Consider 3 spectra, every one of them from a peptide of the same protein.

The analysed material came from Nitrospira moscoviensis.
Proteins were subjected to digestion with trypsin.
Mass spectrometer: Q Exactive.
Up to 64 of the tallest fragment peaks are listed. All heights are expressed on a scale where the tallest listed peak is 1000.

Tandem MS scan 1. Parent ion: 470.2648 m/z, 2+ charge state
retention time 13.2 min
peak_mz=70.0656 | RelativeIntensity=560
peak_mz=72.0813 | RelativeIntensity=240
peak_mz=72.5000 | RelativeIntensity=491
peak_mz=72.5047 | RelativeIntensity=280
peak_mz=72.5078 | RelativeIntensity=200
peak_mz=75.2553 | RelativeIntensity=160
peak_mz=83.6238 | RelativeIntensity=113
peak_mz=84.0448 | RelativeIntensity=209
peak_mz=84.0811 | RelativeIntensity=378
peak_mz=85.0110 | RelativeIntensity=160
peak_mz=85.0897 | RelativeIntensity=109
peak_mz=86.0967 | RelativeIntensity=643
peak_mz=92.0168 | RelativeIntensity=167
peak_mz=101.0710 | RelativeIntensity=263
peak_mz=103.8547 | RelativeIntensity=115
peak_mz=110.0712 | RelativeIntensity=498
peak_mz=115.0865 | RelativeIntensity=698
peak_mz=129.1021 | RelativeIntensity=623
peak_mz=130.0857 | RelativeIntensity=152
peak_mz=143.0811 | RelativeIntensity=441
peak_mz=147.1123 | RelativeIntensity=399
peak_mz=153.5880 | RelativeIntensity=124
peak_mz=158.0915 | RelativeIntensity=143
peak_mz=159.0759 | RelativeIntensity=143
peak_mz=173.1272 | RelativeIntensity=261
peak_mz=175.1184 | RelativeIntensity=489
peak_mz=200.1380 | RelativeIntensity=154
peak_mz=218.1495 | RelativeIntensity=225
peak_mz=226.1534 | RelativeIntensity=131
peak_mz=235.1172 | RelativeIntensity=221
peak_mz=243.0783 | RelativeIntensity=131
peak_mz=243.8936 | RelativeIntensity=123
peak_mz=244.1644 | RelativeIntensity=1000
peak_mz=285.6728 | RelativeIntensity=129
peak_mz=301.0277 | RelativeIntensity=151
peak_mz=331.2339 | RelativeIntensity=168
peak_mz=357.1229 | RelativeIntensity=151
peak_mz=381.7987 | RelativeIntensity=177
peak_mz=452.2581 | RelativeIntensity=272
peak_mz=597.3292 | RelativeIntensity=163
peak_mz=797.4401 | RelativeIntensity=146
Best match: AASLEHLAK (confidence 99%)
Peak annotations: 147.1123 (y1) | 218.1495 (y2) | 331.2339 (y3) | 597.3292 (y5) | 797.4401 (y7) | 143.0811 (b2) | 129.1021 (y1-H2O) | 130.0857 (y1-NH3) | 200.1380 (y2-H2O) | 115.0865 (a2) | 84.0448 (imm(E-H2O)) | 84.0811 (imm(K-NH3)) | 86.0967 (imm(L/I)) | 110.0712 (imm(H))

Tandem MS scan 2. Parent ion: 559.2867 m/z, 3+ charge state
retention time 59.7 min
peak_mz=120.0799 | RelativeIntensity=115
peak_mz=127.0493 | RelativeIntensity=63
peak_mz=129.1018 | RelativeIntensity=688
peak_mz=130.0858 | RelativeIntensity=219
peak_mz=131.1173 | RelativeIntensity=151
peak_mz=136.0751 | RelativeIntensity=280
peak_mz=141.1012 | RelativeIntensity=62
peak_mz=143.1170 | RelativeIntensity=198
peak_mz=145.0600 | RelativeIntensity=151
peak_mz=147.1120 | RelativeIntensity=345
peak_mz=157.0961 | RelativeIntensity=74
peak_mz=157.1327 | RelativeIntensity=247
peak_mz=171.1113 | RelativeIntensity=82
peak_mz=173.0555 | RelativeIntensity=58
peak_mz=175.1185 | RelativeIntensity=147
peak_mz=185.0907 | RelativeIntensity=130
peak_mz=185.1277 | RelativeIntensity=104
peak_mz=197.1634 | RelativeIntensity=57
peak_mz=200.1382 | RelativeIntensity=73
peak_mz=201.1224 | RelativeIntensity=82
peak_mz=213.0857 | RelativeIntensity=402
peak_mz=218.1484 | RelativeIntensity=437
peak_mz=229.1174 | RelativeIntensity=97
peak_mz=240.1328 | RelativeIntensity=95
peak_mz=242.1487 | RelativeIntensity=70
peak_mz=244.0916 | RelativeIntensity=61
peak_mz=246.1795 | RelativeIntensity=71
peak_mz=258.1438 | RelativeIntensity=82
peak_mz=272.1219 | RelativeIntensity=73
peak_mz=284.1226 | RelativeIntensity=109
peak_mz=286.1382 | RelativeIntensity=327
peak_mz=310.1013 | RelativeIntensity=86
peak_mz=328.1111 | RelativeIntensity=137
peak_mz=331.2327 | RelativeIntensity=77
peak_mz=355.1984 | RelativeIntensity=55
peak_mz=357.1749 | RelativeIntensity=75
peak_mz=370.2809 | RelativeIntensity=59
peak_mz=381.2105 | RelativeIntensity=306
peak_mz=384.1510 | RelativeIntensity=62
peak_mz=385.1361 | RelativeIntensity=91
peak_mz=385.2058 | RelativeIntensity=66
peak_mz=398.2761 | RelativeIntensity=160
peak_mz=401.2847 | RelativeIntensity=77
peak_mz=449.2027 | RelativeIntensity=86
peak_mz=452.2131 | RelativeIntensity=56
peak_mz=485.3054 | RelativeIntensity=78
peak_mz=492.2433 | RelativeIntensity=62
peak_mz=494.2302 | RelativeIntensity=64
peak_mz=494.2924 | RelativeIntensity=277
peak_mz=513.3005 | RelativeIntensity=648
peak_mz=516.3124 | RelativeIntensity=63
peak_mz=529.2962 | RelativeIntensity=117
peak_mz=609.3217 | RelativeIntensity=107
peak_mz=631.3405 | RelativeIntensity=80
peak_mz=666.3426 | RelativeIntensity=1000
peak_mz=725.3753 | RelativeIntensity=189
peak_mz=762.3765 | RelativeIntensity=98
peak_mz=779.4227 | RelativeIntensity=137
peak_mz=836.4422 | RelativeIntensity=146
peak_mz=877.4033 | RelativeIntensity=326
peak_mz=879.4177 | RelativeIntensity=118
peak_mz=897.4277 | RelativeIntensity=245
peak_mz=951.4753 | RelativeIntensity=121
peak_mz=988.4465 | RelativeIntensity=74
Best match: KLGVDPDN[+0.9840]GIGDLYAK (confidence 99%)
Peak annotations: 147.1120 (y1) | 218.1484 (y2) | 381.2105 (y3) | 494.2924 (y4) | 609.3217 (y5) | 666.3426 (y6) | 779.4227 (y7) | 836.4422 (y8) | 951.4753 (y9) | 398.2761 (b4) | 513.3005 (b5) | 725.3753 (b7) | 897.4277 (b9) | 129.1018 (y1-H2O) | 130.0858 (y1-NH3) | 200.1382 (y2-H2O) | 201.1224 (y2-NH3) | 141.1012 (b3-H2O^2) | 879.4177 (b9-H2O) | 370.2809 (a4) | 485.3054 (a5) | 143.1170 (internal-LG-CO) | 145.0600 (internal-N[+0.9840]G-CO) | 157.0961 (internal-GV) | 171.1113 (internal-LG) | 173.0555 (internal-N[+0.9840]G) | 185.0907 (internal-DP-CO) | 213.0857 (internal-DP) | 229.1174 (internal-DL) | 272.1219 (internal-GVD) | 286.1382 (internal-N[+0.9840]GI) | 328.1111 (internal-DPD) | 385.1361 (internal-PDN[+0.9840]G) | 385.2058 (internal-LGVD) | 449.2027 (internal-GDLY) | 136.0751 (imm(Y))

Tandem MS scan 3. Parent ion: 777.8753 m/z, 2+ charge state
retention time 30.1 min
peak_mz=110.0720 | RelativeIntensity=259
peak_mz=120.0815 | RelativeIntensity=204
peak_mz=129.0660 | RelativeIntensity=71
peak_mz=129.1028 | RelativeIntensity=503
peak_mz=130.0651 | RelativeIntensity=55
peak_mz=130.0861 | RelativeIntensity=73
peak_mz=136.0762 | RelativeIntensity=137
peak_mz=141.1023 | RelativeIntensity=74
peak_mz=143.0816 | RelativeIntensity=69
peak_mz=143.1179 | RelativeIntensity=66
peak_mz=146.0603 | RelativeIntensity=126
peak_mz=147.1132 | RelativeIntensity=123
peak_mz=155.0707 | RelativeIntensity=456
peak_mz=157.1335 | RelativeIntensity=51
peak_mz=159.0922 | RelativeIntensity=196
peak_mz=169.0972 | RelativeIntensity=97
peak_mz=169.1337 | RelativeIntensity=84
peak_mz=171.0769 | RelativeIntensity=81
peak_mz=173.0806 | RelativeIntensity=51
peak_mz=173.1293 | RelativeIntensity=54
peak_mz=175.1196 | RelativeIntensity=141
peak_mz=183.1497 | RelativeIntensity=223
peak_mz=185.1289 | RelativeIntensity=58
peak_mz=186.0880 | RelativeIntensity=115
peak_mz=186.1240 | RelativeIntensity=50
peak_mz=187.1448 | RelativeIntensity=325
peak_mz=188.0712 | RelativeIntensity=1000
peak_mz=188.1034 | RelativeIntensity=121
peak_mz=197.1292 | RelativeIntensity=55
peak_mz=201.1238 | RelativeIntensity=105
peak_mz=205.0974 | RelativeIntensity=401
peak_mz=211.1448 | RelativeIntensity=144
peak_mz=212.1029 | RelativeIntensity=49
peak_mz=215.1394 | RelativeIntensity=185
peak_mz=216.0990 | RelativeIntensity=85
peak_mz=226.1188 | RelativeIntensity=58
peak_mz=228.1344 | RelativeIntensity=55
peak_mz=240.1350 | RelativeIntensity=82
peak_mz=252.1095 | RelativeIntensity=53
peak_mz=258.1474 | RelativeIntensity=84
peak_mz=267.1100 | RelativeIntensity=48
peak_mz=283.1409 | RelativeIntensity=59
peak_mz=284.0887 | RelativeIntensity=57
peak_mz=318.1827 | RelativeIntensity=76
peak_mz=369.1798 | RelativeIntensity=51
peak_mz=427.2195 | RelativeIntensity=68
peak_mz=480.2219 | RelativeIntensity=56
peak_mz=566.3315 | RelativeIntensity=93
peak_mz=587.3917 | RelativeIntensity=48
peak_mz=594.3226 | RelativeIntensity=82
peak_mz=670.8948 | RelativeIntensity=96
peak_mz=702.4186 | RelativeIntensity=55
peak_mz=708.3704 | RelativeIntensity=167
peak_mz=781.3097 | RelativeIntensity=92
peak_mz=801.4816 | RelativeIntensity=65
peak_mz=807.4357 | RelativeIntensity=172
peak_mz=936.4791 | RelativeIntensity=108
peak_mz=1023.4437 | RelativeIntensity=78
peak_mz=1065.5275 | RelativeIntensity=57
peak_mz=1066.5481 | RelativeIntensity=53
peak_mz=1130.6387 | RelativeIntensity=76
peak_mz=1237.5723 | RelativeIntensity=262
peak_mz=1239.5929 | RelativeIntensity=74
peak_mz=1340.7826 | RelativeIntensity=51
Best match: TLLEHNVEEGDIW (confidence 99%)
Peak annotations: 205.0974 (y1) | 318.1827 (y2) | 215.1394 (b2) | 594.3226 (b5) | 708.3704 (b6) | 807.4357 (b7) | 936.4791 (b8) | 1065.5275 (b9) | 1237.5723 (b11) | 197.1292 (b2-H2O) | 187.1448 (a2) | 566.3315 (a5) | 480.2219 (internal-EHNV) | 110.0720 (imm(H)) | 159.0922 (imm(W))

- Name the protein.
  Isocitrate dehydrogenase [NADP] (idh, A0A0K2G8E9).

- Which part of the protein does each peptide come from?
  KLGVDPDNGIGDLYAK (289-304), TLLEHNVEEGDIW (445-457), AASLEHLAK (612-620).

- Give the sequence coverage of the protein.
  Coverage = 38/743 residues = 5%.